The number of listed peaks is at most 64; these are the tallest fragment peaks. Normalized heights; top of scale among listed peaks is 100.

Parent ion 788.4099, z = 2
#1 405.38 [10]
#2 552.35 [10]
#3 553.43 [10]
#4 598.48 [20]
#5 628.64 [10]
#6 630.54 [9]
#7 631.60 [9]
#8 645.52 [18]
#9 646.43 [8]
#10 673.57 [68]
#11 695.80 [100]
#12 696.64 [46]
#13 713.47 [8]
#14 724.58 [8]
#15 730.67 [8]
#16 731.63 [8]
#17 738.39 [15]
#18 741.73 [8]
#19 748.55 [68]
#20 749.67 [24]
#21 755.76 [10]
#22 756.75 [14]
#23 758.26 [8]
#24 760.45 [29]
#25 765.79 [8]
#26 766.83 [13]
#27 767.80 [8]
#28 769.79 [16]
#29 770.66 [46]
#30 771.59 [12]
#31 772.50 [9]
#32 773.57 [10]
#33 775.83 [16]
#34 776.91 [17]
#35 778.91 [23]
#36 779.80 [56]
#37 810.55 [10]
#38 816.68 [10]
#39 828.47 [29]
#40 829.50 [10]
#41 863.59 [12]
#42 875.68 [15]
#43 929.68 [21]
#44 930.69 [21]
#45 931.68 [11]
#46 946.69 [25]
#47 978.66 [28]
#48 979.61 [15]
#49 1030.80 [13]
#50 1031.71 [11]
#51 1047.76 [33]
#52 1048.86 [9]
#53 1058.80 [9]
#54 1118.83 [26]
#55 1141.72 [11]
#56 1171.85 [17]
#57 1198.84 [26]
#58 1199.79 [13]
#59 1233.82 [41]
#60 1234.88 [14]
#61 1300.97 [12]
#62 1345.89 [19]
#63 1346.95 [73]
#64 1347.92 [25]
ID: TKLDATADELIEEK
How sure: 99%
Next best: none found
Formula: C67H114N16O27
Calculated monoisotopic mass: 1574.8039 Da
Error: +0.8 ppm
Cleavages seen: 11 of 13
Identified fragments: y12 (1346.95), parent-H2O^2 (779.80), y11 (1233.82), y9 (1047.76), y10 (1118.83), y8 (946.69), y12 M+1 (1347.92), y8-NH3 (929.68), b11 (1171.85), y7 (875.68), y11 M+1 (1234.88), a10 or y9-NH3 (1030.80), b12 (1300.97), y3 (405.38), b8 (816.68), b10 (1058.80), y9 M+1 (1048.86), b6 (630.54), y5 (631.60)

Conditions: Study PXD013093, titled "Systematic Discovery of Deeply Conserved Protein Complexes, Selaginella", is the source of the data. The sample was sourced from Selaginella moellendorffii. Sample conditions: run type: fraction series; material: green tissue; extract: native protein extract, size exclusion chromatography; fraction: SEC fraction 20. Peptides were produced with trypsin as the protease. Analysis was carried out on Orbitrap Fusion Lumos. MS2 resolution: low (0.5 m/z tolerance).